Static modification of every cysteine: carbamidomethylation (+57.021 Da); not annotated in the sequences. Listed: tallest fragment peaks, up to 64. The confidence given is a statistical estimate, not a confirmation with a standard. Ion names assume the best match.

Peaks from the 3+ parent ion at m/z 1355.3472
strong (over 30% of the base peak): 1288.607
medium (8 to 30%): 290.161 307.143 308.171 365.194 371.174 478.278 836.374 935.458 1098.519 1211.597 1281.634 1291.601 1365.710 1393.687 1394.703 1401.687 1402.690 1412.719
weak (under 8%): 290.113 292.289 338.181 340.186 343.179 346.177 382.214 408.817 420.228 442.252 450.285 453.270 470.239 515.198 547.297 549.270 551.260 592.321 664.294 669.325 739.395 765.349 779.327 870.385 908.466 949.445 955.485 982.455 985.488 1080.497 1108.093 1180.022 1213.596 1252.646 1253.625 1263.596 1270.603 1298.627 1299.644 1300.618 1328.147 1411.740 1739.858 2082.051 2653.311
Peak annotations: y2 +CK (307.143); y3 +L (420.228); y4 +E (549.270); y5 +D (664.294); y6 +D (779.327); y8 +LG (949.445); y11 +PLE (1288.607); y12 +I (1401.687); y24 (2653.311); b3 +GIH (308.171); b4 +G (365.194); b5 +I (478.278); b6 +N (592.321); b8 +ED (836.374); b9 +V (935.458); b10 +Y (1098.519); b11 +L (1211.597); b12 +S (1298.627); b13 +L (1411.740); y2-NH3 (290.113); y11-H2O (1270.603); b3-H2O (290.161); b10-H2O (1080.497); b12-NH3 (1281.634); b13-H2O (1393.687); b13-NH3 (1394.703); a5 (450.285); internal ISH (338.181); internal PLE (340.186); internal LPC (371.174); internal IPLE (453.270); internal PCLV (470.239); y12 M+1 (1402.690)
Possible sequences:
1. GIHGINEDVYLSLPCLVTSSGISHLIPLELGDDELCK	0.99
Modified residues: only the fixed ones | Formula: C178H287N45O59S2 | Bonds covered: 18 of 36 | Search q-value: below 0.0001 | Organism: Schistosoma mansoni | Residues whose order the peaks leave open: G1-H3, E7-D8, P14-L25, P27-E29, L30-G31, C36-K37

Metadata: Species sampled: Schistosoma mansoni. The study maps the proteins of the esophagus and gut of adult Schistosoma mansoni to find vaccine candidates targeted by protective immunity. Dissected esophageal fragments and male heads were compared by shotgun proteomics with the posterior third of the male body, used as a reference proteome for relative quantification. Digestion of the proteins employed trypsin.